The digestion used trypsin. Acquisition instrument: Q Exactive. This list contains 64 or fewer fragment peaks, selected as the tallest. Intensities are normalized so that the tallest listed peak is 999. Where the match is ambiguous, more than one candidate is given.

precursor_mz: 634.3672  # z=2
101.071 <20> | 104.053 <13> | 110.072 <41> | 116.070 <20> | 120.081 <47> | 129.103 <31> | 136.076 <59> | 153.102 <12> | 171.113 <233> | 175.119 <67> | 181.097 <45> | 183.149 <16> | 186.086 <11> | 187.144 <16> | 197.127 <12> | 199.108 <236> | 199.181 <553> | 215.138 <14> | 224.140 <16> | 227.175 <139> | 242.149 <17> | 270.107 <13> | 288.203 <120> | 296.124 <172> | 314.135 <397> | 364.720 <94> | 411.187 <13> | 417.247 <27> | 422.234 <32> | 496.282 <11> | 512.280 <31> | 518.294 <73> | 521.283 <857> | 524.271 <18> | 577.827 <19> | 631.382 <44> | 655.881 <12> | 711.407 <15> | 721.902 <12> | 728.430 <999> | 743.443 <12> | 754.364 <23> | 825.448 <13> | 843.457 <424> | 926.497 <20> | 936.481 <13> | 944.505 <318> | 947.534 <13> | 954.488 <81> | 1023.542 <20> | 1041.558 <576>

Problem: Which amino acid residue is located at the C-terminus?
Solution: The residue is arginine (R).

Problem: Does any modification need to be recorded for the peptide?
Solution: No, none to report.

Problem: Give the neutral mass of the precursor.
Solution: In daltons, 1266.720, from (m/z − 1.00728) × 2.

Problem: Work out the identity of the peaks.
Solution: y1 +R at 175.119 | y2 +L at 288.203 | y3 +E at 417.247 | y4 +T at 518.294 | y5 +I at 631.382 | y6 +P at 728.430 | y6(2+) at 364.720 | y7 +D at 843.457 | y7(2+) at 422.234 | y8 +T at 944.505 | y9 +P at 1041.558 | y9(2+) at 521.283 | y10(2+) +I at 577.827 | b2 +LI at 227.175 | y6-NH3 at 711.407 | y7-H2O at 825.448 | y8-H2O at 926.497 | y9-H2O at 1023.542 | y9-H2O(2+) at 512.280 | a2 at 199.181 | PT-CO internal at 171.113 | PT-H2O internal at 181.097 | IT-CO internal at 187.144 | IT-H2O internal at 197.127 | PT internal at 199.108 | IT internal at 215.138 | PTD-H2O internal at 296.124 | PTD internal at 314.135 | PTDP internal at 411.187 | PTDPI internal at 524.271

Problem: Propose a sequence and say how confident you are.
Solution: LIPTDPITELR
How sure: 99%